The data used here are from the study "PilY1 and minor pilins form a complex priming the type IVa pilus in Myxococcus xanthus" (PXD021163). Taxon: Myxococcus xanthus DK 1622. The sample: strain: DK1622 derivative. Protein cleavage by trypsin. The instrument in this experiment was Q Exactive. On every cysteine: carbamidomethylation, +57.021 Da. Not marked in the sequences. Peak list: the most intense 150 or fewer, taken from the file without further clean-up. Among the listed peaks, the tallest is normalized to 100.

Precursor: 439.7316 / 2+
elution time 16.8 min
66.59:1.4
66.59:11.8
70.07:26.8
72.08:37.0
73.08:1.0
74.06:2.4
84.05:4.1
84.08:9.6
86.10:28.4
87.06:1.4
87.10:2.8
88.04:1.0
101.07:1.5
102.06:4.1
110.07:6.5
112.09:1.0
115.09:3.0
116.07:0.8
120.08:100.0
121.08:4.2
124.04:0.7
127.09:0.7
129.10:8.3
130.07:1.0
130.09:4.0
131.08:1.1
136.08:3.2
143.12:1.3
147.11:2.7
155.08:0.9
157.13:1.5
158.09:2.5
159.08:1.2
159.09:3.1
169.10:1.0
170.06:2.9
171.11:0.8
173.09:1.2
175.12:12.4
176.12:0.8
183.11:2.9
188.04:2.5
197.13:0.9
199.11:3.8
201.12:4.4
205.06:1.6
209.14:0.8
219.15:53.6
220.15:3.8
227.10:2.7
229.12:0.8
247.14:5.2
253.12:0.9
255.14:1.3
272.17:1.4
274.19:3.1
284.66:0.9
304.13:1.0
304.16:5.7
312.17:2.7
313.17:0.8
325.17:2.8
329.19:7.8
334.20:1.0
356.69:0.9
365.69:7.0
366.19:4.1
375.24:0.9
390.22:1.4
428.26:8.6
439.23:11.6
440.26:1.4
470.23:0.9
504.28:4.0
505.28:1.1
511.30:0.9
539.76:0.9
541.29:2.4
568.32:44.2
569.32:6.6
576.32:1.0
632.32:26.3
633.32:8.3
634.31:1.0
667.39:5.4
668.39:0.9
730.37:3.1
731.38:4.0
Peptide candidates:
1. FVGM[Oxidation]VGPR (prob. 0.99)
Molecular formula: C39H63N11O10S | Mass error: +0.7 ppm | Share of listed intensity explained: 67% | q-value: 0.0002 | Source protein: Outer membrane protein beta-barrel domain-containing protein (MXAN_5686, Q1D0J9) | Organism: Myxococcus xanthus
Explained peaks: 70.07 (immonium P), 72.08 (immonium V), 73.08 (immonium V 13C), 112.09 (immonium R-NH3), 120.08 (immonium F), 121.08 (immonium F 13C), 127.09 (internal-GP-CO), 155.08 (internal-GP), 158.09 (y1-NH3), 175.12 (y1), 176.12 (y1 13C), 205.06 (internal-GM[Oxidation]), 219.15 (a2), 220.15 (a2 13C), 247.14 (b2), 255.14 (y2-NH3), 272.17 (y2), 304.13 (internal-VGM[Oxidation]), 304.16 (b3), 312.17 (y3-NH3), 329.19 (y3), 428.26 (y4), 511.30 (y5-CH4SO), 568.32 (y6-CH4SO), 569.32 (y6-CH4SO 13C), 632.32 (y6), 633.32 (y6 13C), 667.39 (y7-CH4SO), 668.39 (y7-CH4SO 13C), 731.38 (y7)